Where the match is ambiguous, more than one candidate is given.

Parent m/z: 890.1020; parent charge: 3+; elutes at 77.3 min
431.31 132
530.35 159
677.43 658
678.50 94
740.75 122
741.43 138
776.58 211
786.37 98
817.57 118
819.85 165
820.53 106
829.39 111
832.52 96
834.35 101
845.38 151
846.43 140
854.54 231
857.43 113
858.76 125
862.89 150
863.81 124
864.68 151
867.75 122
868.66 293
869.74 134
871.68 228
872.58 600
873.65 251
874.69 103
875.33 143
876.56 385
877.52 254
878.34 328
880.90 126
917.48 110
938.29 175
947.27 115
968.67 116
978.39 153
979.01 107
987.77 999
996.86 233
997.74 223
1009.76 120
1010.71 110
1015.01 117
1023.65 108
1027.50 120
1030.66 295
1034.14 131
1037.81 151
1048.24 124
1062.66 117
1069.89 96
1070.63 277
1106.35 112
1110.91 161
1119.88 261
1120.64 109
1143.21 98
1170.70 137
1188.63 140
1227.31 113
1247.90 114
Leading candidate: GLDVGTM[Oxidation]NILSASQDGSETVFVQQR
Confidence: 0.90
Also possible: none close
Mods: oxidation on M7 | Formula: C111H182N32O42S | Calculated mass: 2667.2810 Da | Explained intensity: 36% | Cleavages seen: 9 of 24 | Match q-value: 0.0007 | Protein match: Volactin (volA, D4GU28) | Protein positions: 4-28 | Neutral mass: 2667.284 Da
Ions assigned:
431.31 132 y3
530.35 159 y4
677.43 658 y5
678.50 94 y5+i
740.75 122 ?
741.43 138 ?
776.58 211 y6 or y14(2+)
786.37 98 b8-H2O
817.57 118 ?
819.85 165 y15(2+)
820.53 106 ?
829.39 111 ?
832.52 96 ?
834.35 101 ?
845.38 151 ?
846.43 140 ?
854.54 231 ?
857.43 113 ?
858.76 125 ?
862.89 150 ?
863.81 124 ?
864.68 151 ?
867.75 122 ?
868.66 293 ?
869.74 134 ?
871.68 228 ?
872.58 600 ?
873.65 251 ?
874.69 103 ?
875.33 143 ?
876.56 385 y16(2+)
877.52 254 y7
878.34 328 ?
880.90 126 ?
917.48 110 b9
938.29 175 ?
947.27 115 b19(2+)
968.67 116 ?
978.39 153 ?
979.01 107 ?
987.77 999 b20-H2O(2+)
996.86 233 ?
997.74 223 ?
1009.76 120 ?
1010.71 110 ?
1015.01 117 ?
1023.65 108 ?
1027.50 120 ?
1030.66 295 b10
1034.14 131 ?
1037.81 151 ?
1048.24 124 ?
1062.66 117 ?
1069.89 96 ?
1070.63 277 ?
1106.35 112 ?
1110.91 161 ?
1119.88 261 b22(2+)
1120.64 109 ?
1143.21 98 ?
1170.70 137 ?
1188.63 140 b12
1227.31 113 ?
1247.90 114 b24(2+)

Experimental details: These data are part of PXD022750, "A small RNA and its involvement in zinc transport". Sample source (organism): Haloferax volcanii. The sample: strain: H66; genotype: wild type; material: cells; extract: cytosolic fraction; medium: Hv-Ca medium with uracil; time: exponential phase (OD650 0.6-0.74). Proteins were digested with trypsin. Mass spectrometer LTQ Orbitrap Velos, fragmentation CID. Fragment masses are of low resolution, good to about 0.5 m/z.